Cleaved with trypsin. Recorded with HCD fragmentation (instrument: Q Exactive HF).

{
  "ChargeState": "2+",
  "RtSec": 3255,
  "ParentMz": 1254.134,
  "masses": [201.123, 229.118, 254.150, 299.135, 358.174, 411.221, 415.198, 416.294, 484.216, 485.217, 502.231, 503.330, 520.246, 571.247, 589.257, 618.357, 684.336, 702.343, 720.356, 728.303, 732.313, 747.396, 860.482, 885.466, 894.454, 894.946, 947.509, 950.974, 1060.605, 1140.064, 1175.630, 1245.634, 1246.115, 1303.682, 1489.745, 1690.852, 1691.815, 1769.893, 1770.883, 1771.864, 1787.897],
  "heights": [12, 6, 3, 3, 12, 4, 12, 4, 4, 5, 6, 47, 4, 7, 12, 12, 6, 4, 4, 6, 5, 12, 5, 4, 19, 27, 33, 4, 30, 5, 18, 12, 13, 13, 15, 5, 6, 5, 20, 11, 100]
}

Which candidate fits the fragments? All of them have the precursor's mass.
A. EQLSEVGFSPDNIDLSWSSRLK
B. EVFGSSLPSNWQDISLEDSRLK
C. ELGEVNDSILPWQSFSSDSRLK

EVFGSSLPSNWQDISLEDSRLK, option B. Matched b and y ion counts: 2 for A, 18 for B and 3 for C.

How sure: 0.90
Fragment annotation: {"201.123": "a2", "229.118": "b2", "299.135": "int PSN", "358.174": "b3-H2O", "415.198": "b4-H2O", "416.294": "y3", "485.217": "int PSNW", "502.231": "b5-H2O", "503.330": "y4", "520.246": "b5", "589.257": "b6-H2O", "618.357": "y5", "702.343": "b7-H2O", "720.356": "b7", "728.303": "int PSNWQD", "747.396": "y6", "860.482": "y7", "894.454": "y15^2", "947.509": "y8", "950.974": "y16^2", "1060.605": "y9", "1140.064": "y20^2", "1175.630": "y10", "1245.634": "p-NH3^2", "1303.682": "y11", "1489.745": "y12", "1690.852": "y14", "1769.893": "y15-H2O", "1770.883": "y15-NH3", "1787.897": "y15"}